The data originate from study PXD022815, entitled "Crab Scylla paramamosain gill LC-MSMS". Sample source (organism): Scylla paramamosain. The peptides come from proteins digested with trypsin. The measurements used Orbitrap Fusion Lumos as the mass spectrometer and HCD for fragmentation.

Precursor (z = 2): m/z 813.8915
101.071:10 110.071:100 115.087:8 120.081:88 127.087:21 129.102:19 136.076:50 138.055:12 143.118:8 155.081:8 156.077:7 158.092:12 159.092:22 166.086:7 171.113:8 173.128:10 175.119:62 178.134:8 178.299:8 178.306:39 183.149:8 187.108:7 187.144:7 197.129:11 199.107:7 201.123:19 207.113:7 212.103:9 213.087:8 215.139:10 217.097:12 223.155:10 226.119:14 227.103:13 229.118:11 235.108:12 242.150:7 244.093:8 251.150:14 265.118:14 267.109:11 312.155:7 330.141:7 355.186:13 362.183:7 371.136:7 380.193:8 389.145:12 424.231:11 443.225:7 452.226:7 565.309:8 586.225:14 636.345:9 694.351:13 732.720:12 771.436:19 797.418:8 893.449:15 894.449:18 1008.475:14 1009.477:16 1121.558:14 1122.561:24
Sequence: GDFSVIDQEFNSIR
Assignment confidence: probable
Runners-up: -
Formula: C71H107N19O25
Calculated monoisotopic mass: 1625.7686 Da
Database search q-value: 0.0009
Protein match: SHSP domain-containing protein (O3P69_002130, A0AAW0V4Z8)
Location: 12-25
Neutral mass: 1625.768 Da
Cleavage: one end was not made by the enzyme
Fragment assignments: Imm-Q = 101.071; Imm-F = 120.081; y1-NH3 = 158.092; y1 = 175.119; b4-H2O = 389.145; y5 = 636.345; y7 = 893.449; y8 = 1008.475; y8 iso1 = 1009.477; y9 = 1121.558